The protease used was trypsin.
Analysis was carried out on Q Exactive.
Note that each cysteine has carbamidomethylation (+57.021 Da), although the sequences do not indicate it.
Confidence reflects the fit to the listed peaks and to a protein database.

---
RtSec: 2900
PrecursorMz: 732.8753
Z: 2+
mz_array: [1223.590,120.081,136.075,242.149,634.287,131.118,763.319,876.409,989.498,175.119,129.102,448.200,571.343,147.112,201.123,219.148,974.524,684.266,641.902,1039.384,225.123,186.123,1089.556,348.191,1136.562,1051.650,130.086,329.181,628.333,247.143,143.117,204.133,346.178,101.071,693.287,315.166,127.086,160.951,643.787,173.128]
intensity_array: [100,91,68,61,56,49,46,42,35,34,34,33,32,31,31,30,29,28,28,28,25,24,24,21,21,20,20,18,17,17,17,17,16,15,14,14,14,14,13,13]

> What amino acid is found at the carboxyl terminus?
Lysine, i.e. K.

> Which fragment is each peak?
{"101.071": "imm. Q", "120.081": "imm. F", "129.102": "y1-H2O", "130.086": "y1-NH3", "147.112": "y1", "186.123": "y2-H2O", "204.133": "y2", "225.123": "b2-NH3", "242.149": "b2", "315.166": "y3-H2O", "329.181": "b3", "348.191": "SFL internal", "448.200": "y4", "634.287": "y5", "763.319": "y6", "876.409": "y7", "989.498": "y8", "1136.562": "y9", "1223.590": "y10"}

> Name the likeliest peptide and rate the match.
IQSFLLEWDEGK (99%)

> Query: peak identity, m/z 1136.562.
Peak m/z 1136.562 -> y9: the last 9 residues (FLLEWDEGK), charge 1+.

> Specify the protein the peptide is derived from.
Fibronectin type-III domain-containing protein 3A (FNDC3A, A0A8C0S830), residues 480 to 491.

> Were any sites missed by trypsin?
Zero.

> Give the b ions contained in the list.
b2 and b3.